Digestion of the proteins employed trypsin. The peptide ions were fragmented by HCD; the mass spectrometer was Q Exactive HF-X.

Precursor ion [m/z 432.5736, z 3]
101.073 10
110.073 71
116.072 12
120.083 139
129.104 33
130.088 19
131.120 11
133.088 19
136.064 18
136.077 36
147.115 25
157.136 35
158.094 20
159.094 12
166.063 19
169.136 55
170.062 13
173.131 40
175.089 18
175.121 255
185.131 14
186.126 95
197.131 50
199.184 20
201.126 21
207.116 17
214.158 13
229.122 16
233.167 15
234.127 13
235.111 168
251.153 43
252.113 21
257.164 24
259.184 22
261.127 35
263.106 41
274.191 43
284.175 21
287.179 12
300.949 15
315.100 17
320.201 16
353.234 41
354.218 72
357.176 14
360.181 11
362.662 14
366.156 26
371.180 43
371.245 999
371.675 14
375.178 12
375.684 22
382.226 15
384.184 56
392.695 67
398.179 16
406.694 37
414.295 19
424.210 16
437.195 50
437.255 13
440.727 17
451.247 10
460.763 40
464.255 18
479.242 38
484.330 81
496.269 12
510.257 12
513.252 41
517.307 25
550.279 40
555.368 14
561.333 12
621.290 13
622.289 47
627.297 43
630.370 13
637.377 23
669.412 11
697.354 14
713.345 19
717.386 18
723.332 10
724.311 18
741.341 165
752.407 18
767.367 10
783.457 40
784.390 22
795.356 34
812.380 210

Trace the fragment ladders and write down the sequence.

With m/z 432.5736 and charge 3+, the precursor has a neutral mass of 1294.699 Da.

Here is the y series, read from the C-terminus and starting from water plus a proton (19.018):
y1 175.121: +156.103 = R
y2 274.191: +99.070 = V
y3 371.245: +97.054 = P
y4 484.330: +113.085 = L/I
y5 555.368: +71.038 = A
y6 669.412: +114.044 = N
y7 783.457: +114.045 = N
Going from the last y ion to the whole peptide (MH+): 512.25 = a gap, not read here

From the N-terminus, the b series, with one proton (1.007) as its origin:
b2 263.106: +262.099 = possibly D + F, or M + M
b4 513.252: +250.146 = possibly H + L/I
b5 627.297: +114.045 = N
b6 741.341: +114.044 = N
b7 812.380: +71.039 = A

That gives [gap 262.099][gap 250.146]NNALPVR; these steps do not settle the rest. Any L could be I.

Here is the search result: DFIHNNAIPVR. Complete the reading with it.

Gap 262.099 -> DF (262.095)
Gap 250.146 -> IH (250.143)
Whole peptide: calculated 1294.678 Da, measured 1294.699.

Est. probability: 0.99
Assignments: 175.121 -> y1+ | 274.191 -> y2+ | 371.245 -> y3+ | 186.126 -> y3++ | 484.330 -> y4+ | 555.368 -> y5+ | 669.412 -> y6+ | 783.457 -> y7+ | 460.763 -> y8++ | 517.307 -> y9++ | 263.106 -> b2+ | 513.252 -> b4+ | 627.297 -> b5+ | 741.341 -> b6+ | 812.380 -> b7+ | 406.694 -> b7++ | 158.094 -> y1-NH3+ | 257.164 -> y2-NH3+ | 353.234 -> y3-H2O+ | 354.218 -> y3-NH3+ | 723.332 -> b6-H2O+ | 724.311 -> b6-NH3+ | 362.662 -> b6-NH3++ | 795.356 -> b7-NH3+ | 398.179 -> b7-NH3++ | 235.111 -> a2+ | 713.345 -> a6+ | 784.390 -> a7+ | 157.136 -> int. AI-CO | 169.136 -> int. PV-CO | 185.131 -> int. AI | 197.131 -> int. PV | 251.153 -> int. IH | 252.113 -> int. HN | 366.156 -> int. HNN | 437.195 -> int. HNNA | 479.242 -> int. IHNN | 110.073 -> immonium H | 120.083 -> immonium F